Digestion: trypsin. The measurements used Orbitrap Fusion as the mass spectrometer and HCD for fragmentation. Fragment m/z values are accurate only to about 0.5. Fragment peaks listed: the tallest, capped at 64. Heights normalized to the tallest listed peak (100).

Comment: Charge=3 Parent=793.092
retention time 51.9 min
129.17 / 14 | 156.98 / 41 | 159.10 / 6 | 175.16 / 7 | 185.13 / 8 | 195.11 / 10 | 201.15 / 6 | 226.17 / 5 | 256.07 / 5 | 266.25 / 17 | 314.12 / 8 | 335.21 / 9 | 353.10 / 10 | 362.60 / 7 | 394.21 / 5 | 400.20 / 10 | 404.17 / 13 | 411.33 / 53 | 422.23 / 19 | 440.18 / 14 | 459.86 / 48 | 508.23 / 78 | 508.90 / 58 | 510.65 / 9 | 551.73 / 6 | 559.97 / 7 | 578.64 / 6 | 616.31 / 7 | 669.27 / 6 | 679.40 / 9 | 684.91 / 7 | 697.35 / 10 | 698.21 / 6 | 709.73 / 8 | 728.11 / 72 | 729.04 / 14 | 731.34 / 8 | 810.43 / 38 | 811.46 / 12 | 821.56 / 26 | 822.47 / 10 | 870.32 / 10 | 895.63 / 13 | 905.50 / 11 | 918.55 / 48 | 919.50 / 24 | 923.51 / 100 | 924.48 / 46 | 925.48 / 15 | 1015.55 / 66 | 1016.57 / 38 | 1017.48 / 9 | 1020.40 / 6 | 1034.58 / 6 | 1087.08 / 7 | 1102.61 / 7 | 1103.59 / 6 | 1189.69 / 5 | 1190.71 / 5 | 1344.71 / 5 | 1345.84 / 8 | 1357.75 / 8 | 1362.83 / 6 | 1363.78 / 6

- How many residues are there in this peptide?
  Residues: 24.

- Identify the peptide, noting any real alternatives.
  ASGSHGSLLLPPASSPPPPQVPQR
Confidence: 99%
Other possibilities: none in contention

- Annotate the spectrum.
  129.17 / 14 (?) | 156.98 / 41 (?) | 159.10 / 6 (b2) | 175.16 / 7 (y1) | 185.13 / 8 (?) | 195.11 / 10 (?) | 201.15 / 6 (?) | 226.17 / 5 (?) | 256.07 / 5 (?) | 266.25 / 17 (?) | 314.12 / 8 (y5 2+) | 335.21 / 9 (?) | 353.10 / 10 (?) | 362.60 / 7 (?) | 394.21 / 5 (?) | 400.20 / 10 (y3) | 404.17 / 13 (?) | 411.33 / 53 (y7 2+) | 422.23 / 19 (b5-H2O) | 440.18 / 14 (b5) | 459.86 / 48 (y8 2+) | 508.23 / 78 (y9 2+) | 508.90 / 58 (?) | 510.65 / 9 (b11 2+) | 551.73 / 6 (y10 2+) | 559.97 / 7 (?) | 578.64 / 6 (?) | 616.31 / 7 (?) | 669.27 / 6 (?) | 679.40 / 9 (y13 2+ or b8-H2O) | 684.91 / 7 (?) | 697.35 / 10 (b8) | 698.21 / 6 (?) | 709.73 / 8 (?) | 728.11 / 72 (y14 2+) | 729.04 / 14 (?) | 731.34 / 8 (?) | 810.43 / 38 (b9) | 811.46 / 12 (b9 isotope) | 821.56 / 26 (y7) | 822.47 / 10 (y7 isotope) | 870.32 / 10 (?) | 895.63 / 13 (?) | 905.50 / 11 (b10-H2O) | 918.55 / 48 (y8) | 919.50 / 24 (y8 isotope) | 923.51 / 100 (b10) | 924.48 / 46 (b10 isotope) | 925.48 / 15 (?) | 1015.55 / 66 (y9) | 1016.57 / 38 (y9 isotope) | 1017.48 / 9 (?) | 1020.40 / 6 (?) | 1034.58 / 6 (?) | 1087.08 / 7 (?) | 1102.61 / 7 (y10) | 1103.59 / 6 (y10 isotope) | 1189.69 / 5 (y11) | 1190.71 / 5 (y11 isotope) | 1344.71 / 5 (b15-H2O) | 1345.84 / 8 (?) | 1357.75 / 8 (y13) | 1362.83 / 6 (b15) | 1363.78 / 6 (?)

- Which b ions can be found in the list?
  b2, b5, b8, b9, b10, b11 and b15.